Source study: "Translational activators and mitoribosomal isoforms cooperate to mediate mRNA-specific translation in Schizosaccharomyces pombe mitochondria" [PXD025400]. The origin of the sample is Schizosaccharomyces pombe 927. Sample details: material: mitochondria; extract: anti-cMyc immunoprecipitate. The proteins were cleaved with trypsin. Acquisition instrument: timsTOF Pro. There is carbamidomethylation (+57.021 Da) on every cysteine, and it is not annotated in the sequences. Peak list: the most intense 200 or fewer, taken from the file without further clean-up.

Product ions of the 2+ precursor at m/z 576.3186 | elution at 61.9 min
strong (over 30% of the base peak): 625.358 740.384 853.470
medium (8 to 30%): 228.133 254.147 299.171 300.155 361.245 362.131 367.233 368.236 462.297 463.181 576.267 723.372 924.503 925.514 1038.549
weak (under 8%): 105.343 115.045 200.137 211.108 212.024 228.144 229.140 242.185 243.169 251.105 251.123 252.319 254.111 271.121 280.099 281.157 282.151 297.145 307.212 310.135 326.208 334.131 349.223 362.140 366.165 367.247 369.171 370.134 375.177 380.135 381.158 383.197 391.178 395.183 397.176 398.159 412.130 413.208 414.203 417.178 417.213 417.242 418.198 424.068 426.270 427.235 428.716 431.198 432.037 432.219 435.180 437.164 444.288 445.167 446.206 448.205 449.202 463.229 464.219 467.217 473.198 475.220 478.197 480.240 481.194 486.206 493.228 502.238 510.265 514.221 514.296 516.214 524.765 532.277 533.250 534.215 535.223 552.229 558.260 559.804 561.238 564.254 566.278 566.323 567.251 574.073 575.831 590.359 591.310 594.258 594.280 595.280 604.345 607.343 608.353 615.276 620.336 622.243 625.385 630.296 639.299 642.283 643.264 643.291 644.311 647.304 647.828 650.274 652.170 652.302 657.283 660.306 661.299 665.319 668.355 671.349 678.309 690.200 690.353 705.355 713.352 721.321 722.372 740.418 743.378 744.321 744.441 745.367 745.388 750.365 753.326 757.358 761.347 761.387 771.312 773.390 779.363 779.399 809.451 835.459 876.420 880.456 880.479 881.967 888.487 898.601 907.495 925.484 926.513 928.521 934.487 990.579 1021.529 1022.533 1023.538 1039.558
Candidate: LNAIDYTTLK
How sure: near certain, 99%
Modified residues: none; Formula: C52H86N12O17; Intensity explained: 43%; Cleavages seen: 7 of 9; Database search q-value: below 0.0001; Precursor neutral mass: 1150.623 Da; Residues the ladder does not order: T8-K10
Assignments: 200.14 = a2 | 211.11 = b2-17 | 228.13 = b2 | 242.19 = y2-18 | 243.17 = y2-17 | 281.16 = b3-18 | 299.17 = b3 | 300.16 = AID internal | 361.25 = y3 | 366.17 = YTT internal | 414.20 = NAID internal | 427.24 = y7(2+) | 444.29 = y4-18 | 462.30 = y4 | 481.19 = DYTT internal | 493.23 = IDYT internal | 510.27 = b5-17 | 607.34 = y5-18 | 625.36 = y5 | 690.35 = b6 | 722.37 = y6-18 | 740.38 = y6 | 773.39 = b7-18 | 835.46 = y7-18 | 853.47 = y7 | 924.50 = y8 | 1021.53 = y9-17 | 1038.55 = y9 | 1039.56 = y9 isotope